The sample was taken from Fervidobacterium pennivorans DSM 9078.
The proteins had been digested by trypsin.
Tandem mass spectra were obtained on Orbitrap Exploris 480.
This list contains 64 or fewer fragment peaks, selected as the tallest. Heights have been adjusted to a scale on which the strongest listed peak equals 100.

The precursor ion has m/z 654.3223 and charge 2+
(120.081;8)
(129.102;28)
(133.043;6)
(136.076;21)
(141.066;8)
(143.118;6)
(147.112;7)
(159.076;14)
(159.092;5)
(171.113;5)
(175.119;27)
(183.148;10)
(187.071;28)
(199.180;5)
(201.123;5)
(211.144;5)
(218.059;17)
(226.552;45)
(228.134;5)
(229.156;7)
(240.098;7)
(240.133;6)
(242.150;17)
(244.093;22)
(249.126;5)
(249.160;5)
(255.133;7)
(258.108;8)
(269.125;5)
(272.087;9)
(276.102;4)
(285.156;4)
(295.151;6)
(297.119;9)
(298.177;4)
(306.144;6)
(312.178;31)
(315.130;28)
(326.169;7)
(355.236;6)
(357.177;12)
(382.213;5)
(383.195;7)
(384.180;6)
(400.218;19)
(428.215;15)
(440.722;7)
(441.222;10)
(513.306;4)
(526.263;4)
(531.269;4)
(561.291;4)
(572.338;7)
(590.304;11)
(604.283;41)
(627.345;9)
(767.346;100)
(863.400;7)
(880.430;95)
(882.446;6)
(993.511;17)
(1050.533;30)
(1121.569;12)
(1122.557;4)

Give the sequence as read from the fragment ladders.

From precursor m/z 654.3223 and charge 2+, the neutral mass comes to 1306.630 Da.

In the y series, reading runs from the C-terminus and begins at water plus a proton (19.018):
y1 175.119: +156.101 = R
y2 312.178: +137.059 = H
y3 441.222: +129.044 = E
y4 604.283: +163.061 = Y
y5 767.346: +163.063 = Y
y6 880.430: +113.084 = L/I
y7 993.511: +113.081 = L/I
y8 1050.533: +57.022 = G
y9 1121.569: +71.036 = A
Spacing between the final y ion and MH+: 186.07 = a gap that could be W, or A + D, or E + G

The b series is read from the N-terminus and starts from a proton (1.007):
b? 187.071: +186.064 = a gap that could be W, or A + D, or E + G
b? 258.108: +71.037 = A
b? 315.130: +57.022 = G
b? 428.215: +113.085 = L/I

Reading, N- to C-terminus: {186.064}AGLLYYEHR (unresolved stretches are given as masses). L is written for L/I.

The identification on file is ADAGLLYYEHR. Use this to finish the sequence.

186.064: AD, 186.064 by calculation
Its calculated mass is 1306.631 Da, and the precursor gives 1306.630.

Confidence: confident
Annotated peaks:
| m/z | ion |
|---|---|
| 767.346 | y5 |
| 880.430 | y6 |
| 604.283 | y4 |
| 312.178 | y2 |
| 1050.533 | y8 |
| 187.071 | b2 |
| 315.130 | b4 |
| 175.119 | y1 |
| 244.093 | DAG internal |
| 136.076 | imm(Y) |
| 400.218 | a5 |
| 242.150 | AGL internal |
| 993.511 | y7 |
| 428.215 | b5 |
| 159.076 | a2 |
| 357.177 | DAGL internal |
| 1121.569 | y9 |
| 441.222 | y3 |
| 297.119 | b4-H2O |
| 258.108 | b3 |
| 440.722 | y6^2 |
| 240.098 | b3-H2O |
| 863.400 | y6-NH3 |
| 295.151 | y2-NH3 |
| 355.236 | AGLL internal |
| 384.180 | y5^2 |
| 143.118 | GL-CO internal |
| 171.113 | GL internal |
| 561.291 | y9^2 |